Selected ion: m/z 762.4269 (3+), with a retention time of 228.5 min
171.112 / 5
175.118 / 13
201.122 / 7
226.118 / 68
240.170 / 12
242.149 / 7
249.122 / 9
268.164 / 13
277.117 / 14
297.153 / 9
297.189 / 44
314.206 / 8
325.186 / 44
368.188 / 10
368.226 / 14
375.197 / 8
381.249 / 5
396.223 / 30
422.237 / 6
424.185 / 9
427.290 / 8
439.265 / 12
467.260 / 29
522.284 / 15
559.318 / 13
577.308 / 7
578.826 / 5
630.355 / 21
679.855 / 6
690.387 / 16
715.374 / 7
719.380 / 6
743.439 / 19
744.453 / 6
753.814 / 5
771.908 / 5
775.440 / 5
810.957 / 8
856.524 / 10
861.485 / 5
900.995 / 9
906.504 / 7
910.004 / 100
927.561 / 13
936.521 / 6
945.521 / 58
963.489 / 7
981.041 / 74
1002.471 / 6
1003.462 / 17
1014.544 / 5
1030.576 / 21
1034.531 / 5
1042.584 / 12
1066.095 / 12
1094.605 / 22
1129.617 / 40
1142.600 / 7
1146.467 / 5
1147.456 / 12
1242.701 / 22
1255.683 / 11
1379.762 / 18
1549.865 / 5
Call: PGAVAAPTAGLHLSDALLAAIAER [0.99]
Formula: C101H169N29O31 | Precursor error: +2.2 ppm | Share of listed intensity explained: 81% | Measured neutral mass: 2284.259 Da | Order not shown by the fragments: G10-L11, A20-I21, A22-E23
Labelled peaks:
m/z 910.004: y18(2+)
m/z 981.041: y20(2+)
m/z 226.118: b3
m/z 945.521: y19(2+)
m/z 325.186: b4
m/z 297.189: a4
m/z 1129.617: y11
m/z 396.223: b5
m/z 467.260: b6
m/z 1242.701: y12
m/z 1094.605: y23(2+)
m/z 630.355: y6
m/z 1030.576: y21(2+)
m/z 743.439: y7
m/z 1379.762: y13
m/z 690.387: y13(2+)
m/z 522.284: b12(2+)
m/z 368.226: a5
m/z 927.561: y9
m/z 175.118: y1
m/z 559.318: y5
m/z 439.265: a6
m/z 1066.095: y22(2+)
m/z 1042.584: y10
m/z 856.524: y8
m/z 900.995: y18-H2O(2+)
m/z 375.197: y3
m/z 810.957: y16(2+)
m/z 201.122: int. LS
m/z 715.374: b16(2+)
m/z 906.504: b11
m/z 242.149: int. AVA
m/z 577.308: int. PTAGLH
m/z 936.521: y19-H2O(2+)
m/z 679.855: b15(2+)
m/z 861.485: y17(2+)
m/z 171.112: int. AV
m/z 775.440: y15(2+)
m/z 771.908: b17(2+)
m/z 1549.865: y15
m/z 578.826: b13(2+)

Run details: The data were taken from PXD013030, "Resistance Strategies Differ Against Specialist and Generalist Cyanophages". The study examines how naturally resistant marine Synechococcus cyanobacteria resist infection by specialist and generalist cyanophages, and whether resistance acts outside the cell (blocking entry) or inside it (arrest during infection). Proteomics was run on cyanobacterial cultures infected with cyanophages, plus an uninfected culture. Sample details: organism: Synechococcus; treatment: cyanophage infection. The protease here was trypsin. Instrument and fragmentation method: Q Exactive, HCD.